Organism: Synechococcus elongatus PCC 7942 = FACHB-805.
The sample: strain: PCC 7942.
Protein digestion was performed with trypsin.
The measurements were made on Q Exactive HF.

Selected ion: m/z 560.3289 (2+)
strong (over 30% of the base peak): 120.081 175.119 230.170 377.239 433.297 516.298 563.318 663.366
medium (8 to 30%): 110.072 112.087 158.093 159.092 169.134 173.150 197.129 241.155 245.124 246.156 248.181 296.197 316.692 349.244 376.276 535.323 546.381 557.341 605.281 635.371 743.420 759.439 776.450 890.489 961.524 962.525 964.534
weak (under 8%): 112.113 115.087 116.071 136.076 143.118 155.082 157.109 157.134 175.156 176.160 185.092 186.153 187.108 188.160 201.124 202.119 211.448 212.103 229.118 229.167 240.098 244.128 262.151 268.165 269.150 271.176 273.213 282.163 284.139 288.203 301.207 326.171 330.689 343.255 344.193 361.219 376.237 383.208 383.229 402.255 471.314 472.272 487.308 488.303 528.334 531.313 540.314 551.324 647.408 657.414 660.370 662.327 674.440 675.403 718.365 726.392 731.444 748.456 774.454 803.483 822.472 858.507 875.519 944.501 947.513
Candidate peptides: {"(+229.16)-FWPVVSR": 0.99}
Modifications: a TMT 6/10/11-plex tag on the N-terminus; Error: -0.6 ppm; Intensity explained: 46%
Fragment assignments: 112.09 imm(R-NH3) | 120.08 imm(F) | 157.11 y1-H2O | 158.09 y1-NH3 | 159.09 imm(W) | 175.12 y1 | 230.17 tag ion | 245.12 y2-NH3 | 262.15 y2 | 296.20 int(PVV) | 344.19 y3-NH3 | 349.24 a1 | 361.22 y3 | 377.24 b1 | 383.21 int(WPV) | 383.23 int(PVVS) | 535.32 a2 | 540.31 y5-NH3 | 551.32 precursor-H2O 2+ | 557.34 y5 | 563.32 b2 | 660.37 b3 | 726.39 y6-NH3 | 731.44 a4 | 743.42 y6 | 759.44 b4 | 858.51 b5